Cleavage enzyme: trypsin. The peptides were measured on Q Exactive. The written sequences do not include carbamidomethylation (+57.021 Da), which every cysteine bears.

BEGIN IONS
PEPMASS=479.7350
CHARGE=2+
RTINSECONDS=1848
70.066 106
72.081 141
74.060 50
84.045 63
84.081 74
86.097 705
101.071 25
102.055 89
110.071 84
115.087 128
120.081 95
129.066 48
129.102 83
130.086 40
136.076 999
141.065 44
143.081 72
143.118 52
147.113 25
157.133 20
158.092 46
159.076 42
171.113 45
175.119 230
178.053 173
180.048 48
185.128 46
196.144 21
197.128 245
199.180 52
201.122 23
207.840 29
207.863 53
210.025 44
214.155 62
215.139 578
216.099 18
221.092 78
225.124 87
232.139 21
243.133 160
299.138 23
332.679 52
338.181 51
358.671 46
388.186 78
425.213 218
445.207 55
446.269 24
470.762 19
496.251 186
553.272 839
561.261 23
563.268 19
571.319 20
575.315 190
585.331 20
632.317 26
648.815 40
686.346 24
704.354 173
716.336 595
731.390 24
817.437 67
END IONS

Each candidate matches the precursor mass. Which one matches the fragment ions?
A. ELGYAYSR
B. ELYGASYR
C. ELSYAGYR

Option B, ELYGASYR.

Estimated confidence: 0.99
Assignments: 175.119 [y1], 338.181 [y2], 425.213 [y3], 496.251 [y4], 553.272 [y5], 716.336 [y6], 358.671 [y6++], 243.133 [b2], 158.092 [y1-NH3], 225.124 [b2-H2O], 388.186 [b3-H2O], 445.207 [b4-H2O], 102.055 [a1], 215.139 [a2], 101.071 [internal GA-CO], 129.066 [internal GA], 141.065 [internal AS-H2O], 159.076 [internal AS], 216.099 [internal GAS], 221.092 [internal YG], 84.045 [immonium E-H2O], 86.097 [immonium L/I], 136.076 [immonium Y]
Likely co-fragmented peptide: AALEESIAR/2 at m/z 480.26, with 143.081 [b2], 446.269 [y4], 575.315 [y5], 704.354 [y6], 817.437 [y7]